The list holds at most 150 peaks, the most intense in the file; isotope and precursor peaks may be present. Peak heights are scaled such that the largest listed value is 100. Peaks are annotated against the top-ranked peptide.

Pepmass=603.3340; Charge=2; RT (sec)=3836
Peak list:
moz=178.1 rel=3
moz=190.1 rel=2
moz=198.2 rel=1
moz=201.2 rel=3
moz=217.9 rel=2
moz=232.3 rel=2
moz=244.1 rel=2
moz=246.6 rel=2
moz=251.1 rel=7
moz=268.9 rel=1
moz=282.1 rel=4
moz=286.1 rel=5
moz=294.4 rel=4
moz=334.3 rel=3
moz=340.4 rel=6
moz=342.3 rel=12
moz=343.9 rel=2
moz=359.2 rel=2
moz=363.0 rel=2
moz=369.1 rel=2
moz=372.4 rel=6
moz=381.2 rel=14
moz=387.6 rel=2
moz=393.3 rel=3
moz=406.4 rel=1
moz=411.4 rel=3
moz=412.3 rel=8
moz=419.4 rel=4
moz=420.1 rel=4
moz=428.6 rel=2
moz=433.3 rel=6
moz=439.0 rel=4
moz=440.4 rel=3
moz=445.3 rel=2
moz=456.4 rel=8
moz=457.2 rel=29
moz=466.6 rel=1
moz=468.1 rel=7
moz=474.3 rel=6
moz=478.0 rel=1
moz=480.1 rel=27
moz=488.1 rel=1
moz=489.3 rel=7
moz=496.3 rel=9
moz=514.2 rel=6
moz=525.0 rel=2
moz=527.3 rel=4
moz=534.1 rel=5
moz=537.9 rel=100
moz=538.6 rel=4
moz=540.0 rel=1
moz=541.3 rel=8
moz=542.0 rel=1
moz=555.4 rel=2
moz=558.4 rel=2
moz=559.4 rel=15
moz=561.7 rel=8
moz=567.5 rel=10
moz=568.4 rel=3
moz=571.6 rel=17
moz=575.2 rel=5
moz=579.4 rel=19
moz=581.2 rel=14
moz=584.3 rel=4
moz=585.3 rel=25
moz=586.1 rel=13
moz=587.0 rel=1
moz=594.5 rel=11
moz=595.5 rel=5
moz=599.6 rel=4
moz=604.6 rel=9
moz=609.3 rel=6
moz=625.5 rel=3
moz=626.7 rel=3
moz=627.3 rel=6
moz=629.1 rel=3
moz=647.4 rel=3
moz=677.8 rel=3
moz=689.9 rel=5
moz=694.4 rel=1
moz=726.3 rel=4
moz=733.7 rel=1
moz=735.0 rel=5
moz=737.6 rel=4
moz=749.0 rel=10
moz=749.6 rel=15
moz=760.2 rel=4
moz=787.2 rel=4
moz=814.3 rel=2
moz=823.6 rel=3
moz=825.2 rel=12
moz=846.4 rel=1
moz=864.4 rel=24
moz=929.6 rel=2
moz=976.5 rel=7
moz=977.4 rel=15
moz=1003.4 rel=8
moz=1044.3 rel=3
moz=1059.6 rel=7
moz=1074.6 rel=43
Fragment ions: y3 +YAK = 381.2, y4 +V = 480.1, y5 +V = 579.4, y7 +GI = 749.6, y8 +D = 864.4, y9 +L = 977.4, y10 +P = 1074.6, y10^2 = 537.9, b3 +MPL = 342.3, b4 +D = 457.2, b5 +G = 514.2, b6 +I = 627.3, b7 +V = 726.3, b8 +V = 825.2, b10 +YA = 1059.6, b4-H2O = 439.0, b5-H2O = 496.3, b6-H2O = 609.3, parent-H2O^2 = 594.5
First choice: MPLDGIVVYAK
Certainty: high
Chemical formula: C56H92N12O15S; Theoretical neutral mass: 1204.6526 Da; Error: +0.7 ppm; Explained intensity: 50%; Protein match: Listeria/Bacterioides repeat-containing protein (SAMN02745229_03511, A0A1M6DFM6); Species: Butyrivibrio fibrisolvens; Order not shown by the fragments: Y9-A10

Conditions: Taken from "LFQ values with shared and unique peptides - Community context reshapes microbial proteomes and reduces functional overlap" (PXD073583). Cell pellets sonicated, proteins separated by SDS-PAGE with in-gel digestion, or S-Trap plus basic pH reversed-phase fractionation for pairwise pellets; supernatants enriched with StrataClean beads then gel. C18 nanoLC, CID data-dependent MS/MS on LTQ Orbitrap, Velos Pro or Elite. The sample: medium: YCFA medium. The protein sample was treated with trypsin for digestion. Precursor fragmentation: CID. Fragment tolerance: 0.5 m/z.